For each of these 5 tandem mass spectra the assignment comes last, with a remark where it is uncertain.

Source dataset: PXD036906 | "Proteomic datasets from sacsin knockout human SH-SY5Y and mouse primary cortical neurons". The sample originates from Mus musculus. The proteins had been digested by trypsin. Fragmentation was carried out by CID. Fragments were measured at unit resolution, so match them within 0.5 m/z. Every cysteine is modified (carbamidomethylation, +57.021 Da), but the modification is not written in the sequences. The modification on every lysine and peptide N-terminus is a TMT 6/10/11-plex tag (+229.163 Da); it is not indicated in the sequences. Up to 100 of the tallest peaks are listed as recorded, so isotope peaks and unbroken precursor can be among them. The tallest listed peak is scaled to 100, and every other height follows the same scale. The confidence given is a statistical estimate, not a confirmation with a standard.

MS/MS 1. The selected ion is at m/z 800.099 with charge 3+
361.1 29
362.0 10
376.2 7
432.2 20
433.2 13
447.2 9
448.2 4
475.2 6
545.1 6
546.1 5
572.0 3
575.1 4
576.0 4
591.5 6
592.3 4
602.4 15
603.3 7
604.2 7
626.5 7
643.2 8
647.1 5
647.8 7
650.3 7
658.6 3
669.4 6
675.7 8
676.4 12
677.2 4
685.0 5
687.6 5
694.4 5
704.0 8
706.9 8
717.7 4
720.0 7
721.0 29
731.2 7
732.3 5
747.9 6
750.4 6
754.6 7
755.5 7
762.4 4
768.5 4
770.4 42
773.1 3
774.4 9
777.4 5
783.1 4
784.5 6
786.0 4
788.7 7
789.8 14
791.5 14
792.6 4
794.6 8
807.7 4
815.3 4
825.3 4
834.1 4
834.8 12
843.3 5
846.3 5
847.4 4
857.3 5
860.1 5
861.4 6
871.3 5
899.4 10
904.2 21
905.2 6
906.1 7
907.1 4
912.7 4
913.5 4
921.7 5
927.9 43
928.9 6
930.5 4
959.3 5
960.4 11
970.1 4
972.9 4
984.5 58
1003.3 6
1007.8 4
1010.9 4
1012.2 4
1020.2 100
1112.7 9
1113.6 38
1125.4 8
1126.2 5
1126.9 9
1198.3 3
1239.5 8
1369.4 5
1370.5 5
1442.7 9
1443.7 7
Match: VIDNPTEALSVAVEEGLAWR, strong, 90%
Peak annotations: 927.9 = b16 2+; 770.4 = b13 2+; 361.1 = y2; 432.2 = y3; 602.4 = y5; 834.8 = b14 2+; 362.0 = y2 isotope; 899.4 = b15 2+; 1112.7 = b19 2+; 603.3 = y5 isotope; 768.5 = b5

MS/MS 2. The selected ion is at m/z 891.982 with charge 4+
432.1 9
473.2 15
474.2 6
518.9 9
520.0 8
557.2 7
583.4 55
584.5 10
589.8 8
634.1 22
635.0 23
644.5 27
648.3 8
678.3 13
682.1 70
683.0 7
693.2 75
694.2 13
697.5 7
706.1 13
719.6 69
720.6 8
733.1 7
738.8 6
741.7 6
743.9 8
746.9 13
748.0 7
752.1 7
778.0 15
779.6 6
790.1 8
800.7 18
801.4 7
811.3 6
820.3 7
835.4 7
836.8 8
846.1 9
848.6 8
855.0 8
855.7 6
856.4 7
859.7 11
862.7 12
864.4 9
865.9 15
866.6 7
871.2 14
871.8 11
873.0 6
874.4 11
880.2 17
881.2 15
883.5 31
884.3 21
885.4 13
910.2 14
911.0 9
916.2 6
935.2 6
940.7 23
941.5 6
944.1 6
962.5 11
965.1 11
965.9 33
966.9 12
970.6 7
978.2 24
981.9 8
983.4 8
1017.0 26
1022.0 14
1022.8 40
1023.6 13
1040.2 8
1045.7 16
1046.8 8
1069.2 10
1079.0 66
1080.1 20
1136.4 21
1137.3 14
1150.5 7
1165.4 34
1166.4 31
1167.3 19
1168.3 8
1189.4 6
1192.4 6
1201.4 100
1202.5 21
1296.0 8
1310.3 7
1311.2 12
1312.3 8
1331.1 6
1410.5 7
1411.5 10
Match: VALALCLGKPADVYLIDEPSAYLDSEQR, very strong, 99%
Peak annotations: 693.2 = b9 2+; 1079.0 = b16 2+; 583.4 = y10 2+; 1165.4 = y10; 965.9 = b14 2+; 1166.4 = y10 isotope; 634.1 = y5; 1136.4 = b17 2+; 1022.0 = b15 2+; 432.1 = y3; 970.6 = b7; 697.5 = b5; 741.7 = b10 2+

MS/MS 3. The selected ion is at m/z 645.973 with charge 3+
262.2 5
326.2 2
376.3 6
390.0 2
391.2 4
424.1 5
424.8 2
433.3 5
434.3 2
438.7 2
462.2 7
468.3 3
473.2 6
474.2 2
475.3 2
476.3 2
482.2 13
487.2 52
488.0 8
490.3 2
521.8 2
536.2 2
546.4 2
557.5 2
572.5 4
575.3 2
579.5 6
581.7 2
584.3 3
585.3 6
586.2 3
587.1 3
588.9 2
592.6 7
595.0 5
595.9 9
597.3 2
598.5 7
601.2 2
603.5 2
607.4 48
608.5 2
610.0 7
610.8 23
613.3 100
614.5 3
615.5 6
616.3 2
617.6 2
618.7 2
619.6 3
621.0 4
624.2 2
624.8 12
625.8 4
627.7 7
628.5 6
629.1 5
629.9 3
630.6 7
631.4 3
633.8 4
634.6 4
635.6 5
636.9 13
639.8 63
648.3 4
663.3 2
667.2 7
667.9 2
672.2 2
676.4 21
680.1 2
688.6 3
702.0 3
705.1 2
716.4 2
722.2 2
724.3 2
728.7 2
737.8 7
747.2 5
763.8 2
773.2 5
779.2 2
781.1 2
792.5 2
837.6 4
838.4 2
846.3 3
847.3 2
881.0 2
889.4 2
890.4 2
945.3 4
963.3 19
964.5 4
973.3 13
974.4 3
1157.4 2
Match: STS(ph)PPPSPEVWAESR, moderate, 70% / S(ph)TSPPPSPEVWAESR, very weak, 15% / ST(ph)SPPPSPEVWAESR, very weak, 10% / STSPPPS(ph)PEVWAESR, very weak, 5%
Positional isomers that this scan does not fully resolve.
Peak annotations (first sequence): 613.3 = parent-H3PO4 3+; 639.8 = parent-H2O 3+; 487.2 = y8 2+ or b3-H3PO4; 676.4 = y12 2+; 963.3 = b7; 973.3 = y8; 482.2 = b7 2+ or b8-H3PO4 2+; 595.9 = b10-H3PO4 2+; 462.2 = y4; 627.7 = y11 2+; 585.3 = b3; 747.2 = y6; 262.2 = y2; 391.2 = y3; 648.3 = y5; 974.4 = y8 isotope; 586.2 = b3 isotope; 779.2 = b5

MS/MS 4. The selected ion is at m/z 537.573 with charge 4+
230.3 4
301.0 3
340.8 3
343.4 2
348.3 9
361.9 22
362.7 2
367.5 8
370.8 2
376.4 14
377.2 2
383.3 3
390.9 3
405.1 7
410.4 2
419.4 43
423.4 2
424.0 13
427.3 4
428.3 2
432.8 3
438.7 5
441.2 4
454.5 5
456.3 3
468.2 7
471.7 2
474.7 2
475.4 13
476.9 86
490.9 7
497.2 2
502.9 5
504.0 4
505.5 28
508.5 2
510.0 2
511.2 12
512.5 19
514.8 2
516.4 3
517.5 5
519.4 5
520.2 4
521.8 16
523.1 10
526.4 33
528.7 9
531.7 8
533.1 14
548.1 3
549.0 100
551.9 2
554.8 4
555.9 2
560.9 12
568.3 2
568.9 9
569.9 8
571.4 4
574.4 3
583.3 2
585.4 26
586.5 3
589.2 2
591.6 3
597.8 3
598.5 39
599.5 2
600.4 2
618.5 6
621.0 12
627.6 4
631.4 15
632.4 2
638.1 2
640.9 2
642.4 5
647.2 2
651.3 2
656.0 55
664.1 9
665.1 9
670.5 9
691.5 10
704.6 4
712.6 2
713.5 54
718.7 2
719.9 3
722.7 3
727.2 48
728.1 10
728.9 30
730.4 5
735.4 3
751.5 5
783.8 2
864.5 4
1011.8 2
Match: ILEHDDVSYLKK, very strong, 99%
Peak annotations: 549.0 = y5 2+; 476.9 = b6 2+; 656.0 = y7 2+; 713.5 = y8 2+; 419.4 = b5 2+; 598.5 = y6 2+; 526.4 = b7 2+; 505.5 = y4 2+; 585.4 = b3; 361.9 = b4 2+; 521.8 = y9 3+; 376.4 = y1; 533.1 = parent-H2O 4+; 424.0 = y3 2+; 560.9 = b8-H2O 2+; 367.5 = y2 2+; 586.5 = b3 isotope; 456.3 = b2; 377.2 = y1 isotope

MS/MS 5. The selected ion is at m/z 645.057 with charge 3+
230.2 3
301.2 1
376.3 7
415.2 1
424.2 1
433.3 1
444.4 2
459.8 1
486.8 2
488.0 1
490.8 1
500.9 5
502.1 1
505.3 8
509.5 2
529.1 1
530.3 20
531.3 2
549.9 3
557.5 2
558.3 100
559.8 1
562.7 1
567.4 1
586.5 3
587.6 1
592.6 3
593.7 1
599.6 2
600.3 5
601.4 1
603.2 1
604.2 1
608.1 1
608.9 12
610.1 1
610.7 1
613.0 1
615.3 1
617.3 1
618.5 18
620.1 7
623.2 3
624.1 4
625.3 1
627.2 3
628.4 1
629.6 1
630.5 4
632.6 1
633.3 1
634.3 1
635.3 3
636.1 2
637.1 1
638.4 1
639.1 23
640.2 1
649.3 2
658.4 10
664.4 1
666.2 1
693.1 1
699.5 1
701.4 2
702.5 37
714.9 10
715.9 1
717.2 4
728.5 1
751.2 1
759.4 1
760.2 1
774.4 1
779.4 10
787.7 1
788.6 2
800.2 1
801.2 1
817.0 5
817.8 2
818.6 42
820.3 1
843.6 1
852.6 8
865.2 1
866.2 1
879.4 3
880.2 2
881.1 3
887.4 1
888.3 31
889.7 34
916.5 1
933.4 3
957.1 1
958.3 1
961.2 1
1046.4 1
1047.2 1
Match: ANDKLDTVLEK, very strong, 99%
Peak annotations: 558.3 = b6 2+; 818.6 = y5; 702.5 = y8 2+; 639.1 = parent-H2O 3+; 530.3 = b3; 618.5 = y3; 608.9 = b7 2+; 779.4 = b10 2+; 714.9 = b9 2+; 658.4 = b8 2+; 505.3 = y2; 376.3 = y1; 817.0 = y10 2+; 500.9 = b5 2+; 531.3 = b3 isotope; 444.4 = b4 2+